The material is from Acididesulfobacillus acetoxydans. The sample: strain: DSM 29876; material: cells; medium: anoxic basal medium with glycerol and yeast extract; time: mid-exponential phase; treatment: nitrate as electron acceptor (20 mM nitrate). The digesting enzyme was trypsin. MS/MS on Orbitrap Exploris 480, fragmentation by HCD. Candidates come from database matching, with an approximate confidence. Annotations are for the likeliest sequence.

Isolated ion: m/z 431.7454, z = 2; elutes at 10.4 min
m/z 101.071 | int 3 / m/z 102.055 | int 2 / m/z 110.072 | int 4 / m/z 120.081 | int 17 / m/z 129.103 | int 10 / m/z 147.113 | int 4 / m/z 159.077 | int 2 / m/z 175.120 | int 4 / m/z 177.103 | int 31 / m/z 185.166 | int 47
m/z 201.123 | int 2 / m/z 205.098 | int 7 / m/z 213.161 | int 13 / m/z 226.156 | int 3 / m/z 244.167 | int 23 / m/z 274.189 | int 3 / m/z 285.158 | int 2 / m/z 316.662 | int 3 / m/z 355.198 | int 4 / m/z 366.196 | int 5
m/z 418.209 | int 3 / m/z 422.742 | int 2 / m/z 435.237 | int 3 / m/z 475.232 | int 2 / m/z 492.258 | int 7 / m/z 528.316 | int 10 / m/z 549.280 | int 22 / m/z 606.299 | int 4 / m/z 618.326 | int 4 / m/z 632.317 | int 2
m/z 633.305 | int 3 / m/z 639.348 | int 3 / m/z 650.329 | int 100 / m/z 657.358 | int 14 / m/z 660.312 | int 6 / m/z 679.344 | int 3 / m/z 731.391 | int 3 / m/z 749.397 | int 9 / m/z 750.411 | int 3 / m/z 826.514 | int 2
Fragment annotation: {"175.120": "y1", "435.237": "y3", "492.258": "y4", "549.280": "y5", "650.329": "y6", "749.397": "y7", "213.161": "b2", "418.209": "y3-NH3", "475.232": "y4-NH3", "632.317": "y6-H2O", "633.305": "y6-NH3", "316.662": "y6-H2O^2", "731.391": "y7-H2O", "366.196": "y7-H2O^2", "185.166": "a2", "422.742": "prec-H2O^2", "159.077": "TG internal", "201.123": "VT internal"}
ID: LVTGGPYR
Conf.: 99%
Formula: C39H63N11O11 | Theoretical neutral mass: 861.4709 Da | Precursor mass error: +6.2 ppm | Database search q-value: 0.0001